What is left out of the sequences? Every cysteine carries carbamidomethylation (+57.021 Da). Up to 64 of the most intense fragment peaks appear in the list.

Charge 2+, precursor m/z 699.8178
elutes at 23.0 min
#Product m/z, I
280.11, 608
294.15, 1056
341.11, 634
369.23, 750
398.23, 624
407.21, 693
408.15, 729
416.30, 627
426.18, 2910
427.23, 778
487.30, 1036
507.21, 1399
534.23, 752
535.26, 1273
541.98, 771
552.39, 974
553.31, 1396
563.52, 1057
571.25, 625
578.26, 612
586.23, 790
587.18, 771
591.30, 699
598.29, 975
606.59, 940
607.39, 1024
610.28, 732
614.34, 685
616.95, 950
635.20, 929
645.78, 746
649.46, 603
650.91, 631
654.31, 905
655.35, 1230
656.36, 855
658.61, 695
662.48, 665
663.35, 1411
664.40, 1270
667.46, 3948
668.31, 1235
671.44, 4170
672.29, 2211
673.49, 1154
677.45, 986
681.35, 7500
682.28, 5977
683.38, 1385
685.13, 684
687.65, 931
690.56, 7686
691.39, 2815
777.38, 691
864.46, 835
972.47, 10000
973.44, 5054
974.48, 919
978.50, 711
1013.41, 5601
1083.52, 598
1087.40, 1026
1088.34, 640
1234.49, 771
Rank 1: EGSM[Oxidation]NSNQQLFK (prob. 0.99)
PTMs: oxidation on M4; Molecular formula: C57H91N17O22S; Monoisotopic mass: 1397.6245 Da; Mass error: -2.5 ppm; Intensity explained: 19%; Bonds covered: 8 of 11; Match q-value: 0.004; Precursor neutral mass: 1397.621 Da; Cleavage: one end was not made by the enzyme; Stretches of unproven order: G2-S3, F11-K12
Explained peaks:
y2: 294.15
y3: 407.21
y5: 663.35
y6: 777.38
y7: 864.46
y8: 978.50
y9^2: 563.52
y11^2: 635.20
b10-H2O: 1087.40
b11-H2O: 1234.49
a5: 507.21
y4 or b5: 535.26
precursor-H2O^2: 690.56

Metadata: The instrument was Orbitrap Fusion ETD, and the fragmentation method was CID. Fragment m/z values are accurate only to about 0.5. Sample: chemically synthesised peptides.